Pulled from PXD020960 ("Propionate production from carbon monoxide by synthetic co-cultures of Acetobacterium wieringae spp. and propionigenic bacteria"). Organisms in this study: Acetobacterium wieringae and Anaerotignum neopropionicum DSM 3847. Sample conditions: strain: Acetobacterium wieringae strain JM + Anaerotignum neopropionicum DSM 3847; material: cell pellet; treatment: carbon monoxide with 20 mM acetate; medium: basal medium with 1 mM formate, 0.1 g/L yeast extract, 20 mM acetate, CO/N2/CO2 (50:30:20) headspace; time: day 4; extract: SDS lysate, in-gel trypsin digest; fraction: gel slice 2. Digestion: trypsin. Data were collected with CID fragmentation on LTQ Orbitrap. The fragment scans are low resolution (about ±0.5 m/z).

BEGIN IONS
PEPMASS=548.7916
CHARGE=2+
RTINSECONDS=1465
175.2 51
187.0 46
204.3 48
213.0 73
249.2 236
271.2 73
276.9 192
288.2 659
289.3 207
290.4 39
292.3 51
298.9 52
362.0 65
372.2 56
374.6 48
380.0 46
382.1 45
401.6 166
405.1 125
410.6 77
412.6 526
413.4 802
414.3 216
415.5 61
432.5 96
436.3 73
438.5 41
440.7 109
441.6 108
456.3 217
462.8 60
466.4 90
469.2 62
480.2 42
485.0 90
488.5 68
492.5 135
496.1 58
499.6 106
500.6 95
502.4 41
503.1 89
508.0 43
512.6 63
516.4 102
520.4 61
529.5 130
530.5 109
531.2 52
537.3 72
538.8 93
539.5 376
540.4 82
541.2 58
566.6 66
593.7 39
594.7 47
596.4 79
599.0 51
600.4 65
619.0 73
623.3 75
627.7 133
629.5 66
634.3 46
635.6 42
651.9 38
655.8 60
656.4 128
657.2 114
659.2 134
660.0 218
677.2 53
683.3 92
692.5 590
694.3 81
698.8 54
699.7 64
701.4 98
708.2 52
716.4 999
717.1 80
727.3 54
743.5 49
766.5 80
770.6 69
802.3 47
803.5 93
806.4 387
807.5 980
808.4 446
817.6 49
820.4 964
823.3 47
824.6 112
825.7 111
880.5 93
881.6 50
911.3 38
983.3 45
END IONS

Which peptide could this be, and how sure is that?
* IYQYDPLGK (prob. 90%)

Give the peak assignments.
- 204.3: y2
- 529.5: y5
- 692.5: y6
- 820.4: y7
- 492.5: y8²⁺
- 405.1: b3
- 683.3: b5
- 803.5: y7-NH3
- 249.2: a2
- 539.5: prec-H2O²⁺

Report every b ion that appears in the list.
b3 and b5.

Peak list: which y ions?
y2, y5, y6, y7 and y8.

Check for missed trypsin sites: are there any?
There are none.